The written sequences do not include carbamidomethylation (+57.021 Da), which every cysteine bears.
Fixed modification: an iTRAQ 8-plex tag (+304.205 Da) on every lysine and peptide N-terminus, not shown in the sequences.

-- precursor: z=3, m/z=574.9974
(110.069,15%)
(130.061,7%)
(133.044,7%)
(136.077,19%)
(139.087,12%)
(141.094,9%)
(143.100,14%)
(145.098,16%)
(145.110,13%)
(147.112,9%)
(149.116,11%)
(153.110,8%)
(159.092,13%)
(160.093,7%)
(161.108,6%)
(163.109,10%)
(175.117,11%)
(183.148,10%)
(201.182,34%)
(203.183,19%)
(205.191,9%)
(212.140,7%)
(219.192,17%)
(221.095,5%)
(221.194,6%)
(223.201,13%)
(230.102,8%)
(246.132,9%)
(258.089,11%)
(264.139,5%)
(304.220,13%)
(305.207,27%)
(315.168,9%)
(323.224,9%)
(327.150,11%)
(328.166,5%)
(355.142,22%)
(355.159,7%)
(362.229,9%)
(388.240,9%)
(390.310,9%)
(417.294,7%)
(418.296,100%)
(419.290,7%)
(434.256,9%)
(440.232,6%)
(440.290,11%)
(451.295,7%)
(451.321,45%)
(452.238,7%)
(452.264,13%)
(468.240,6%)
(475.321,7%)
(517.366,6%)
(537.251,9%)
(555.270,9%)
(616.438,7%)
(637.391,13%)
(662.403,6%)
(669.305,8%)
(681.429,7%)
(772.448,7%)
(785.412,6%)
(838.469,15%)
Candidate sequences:
  IPPCISNWK 99%
Modifications: only the fixed ones | Molecular formula: C65[13C]14H127N19[15N]2O19S | Calculated mass: 1721.9748 Da | Precursor error: -2.6 ppm | Explained intensity: 29% | From protein: SNW domain-containing protein 1 (SNW1, A0ABI7XY73)
Fragment ions: 133.044 -> Imm-C(cam), 159.092 -> Imm-W, 315.168 -> internal ISN, 355.142 -> internal PPC, 418.296 -> b1, 451.321 -> y1, 637.391 -> y2, 669.305 -> internal PPCISN, 838.469 -> y4

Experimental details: Material from Felis catus was analysed. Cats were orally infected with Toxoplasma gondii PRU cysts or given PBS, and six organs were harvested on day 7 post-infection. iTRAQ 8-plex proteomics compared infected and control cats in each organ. Sample conditions: time: 7 days post-infection. Proteins were proteolysed with trypsin. Note that the instrument was TripleTOF 5600.